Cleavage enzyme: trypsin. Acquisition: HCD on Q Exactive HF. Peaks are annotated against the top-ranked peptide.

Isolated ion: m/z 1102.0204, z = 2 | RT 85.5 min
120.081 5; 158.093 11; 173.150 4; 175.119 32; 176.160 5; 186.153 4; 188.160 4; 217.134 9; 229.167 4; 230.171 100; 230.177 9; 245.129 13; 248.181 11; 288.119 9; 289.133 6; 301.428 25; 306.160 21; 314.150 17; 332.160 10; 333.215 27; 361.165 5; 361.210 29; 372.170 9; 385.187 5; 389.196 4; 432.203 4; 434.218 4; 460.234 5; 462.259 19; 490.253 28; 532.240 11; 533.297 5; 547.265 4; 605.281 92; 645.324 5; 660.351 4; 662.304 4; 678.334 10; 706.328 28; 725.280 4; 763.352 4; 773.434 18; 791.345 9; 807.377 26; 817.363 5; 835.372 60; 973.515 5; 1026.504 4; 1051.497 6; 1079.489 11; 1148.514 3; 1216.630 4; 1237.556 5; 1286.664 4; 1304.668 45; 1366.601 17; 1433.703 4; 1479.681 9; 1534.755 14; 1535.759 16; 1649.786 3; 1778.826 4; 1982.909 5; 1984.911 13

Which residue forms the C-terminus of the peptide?
Arginine, symbol R.

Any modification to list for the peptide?
Yes, record a TMT 6/10/11-plex tag on the N-terminus and oxidation on M15.

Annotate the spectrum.
175.119 y1, 306.160 y2, 361.210 b1, 490.253 b2, 605.281 b3, 706.328 b4, 835.372 b5, 1079.489 b7, 1237.556 b9, 1366.601 b10, 1479.681 b11, 158.093 y1-NH3, 289.133 y2-NH3, 389.196 y3-CH4SO, 460.234 y4-CH4SO, 547.265 y5-CH4SO, 660.351 y6-CH4SO, 773.434 y7-CH4SO, 973.515 y9-CH4SO, 1304.668 y12-CH4SO, 1433.703 y13-CH4SO, 1534.755 y14-CH4SO, 1649.786 y15-CH4SO, 1778.826 y16-CH4SO, 817.363 b5-H2O, 1148.514 b8-H2O, 333.215 a1, 462.259 a2, 678.334 a4, 807.377 a5, 1051.497 a7, 217.134 int(PF-CO), 245.129 int(PF), 288.119 int(SAE), 314.150 int(PFS-H2O), 332.160 int(PFS), 532.240 int(PFSAE), 645.324 int(PFSAEL), 120.081 imm(F), 230.171 tag ion, 1535.759 y14-CH4SO iso1

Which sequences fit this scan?
[TMT6plex]-MEDTEPFSAELLSAM[Oxidation]MR 0.98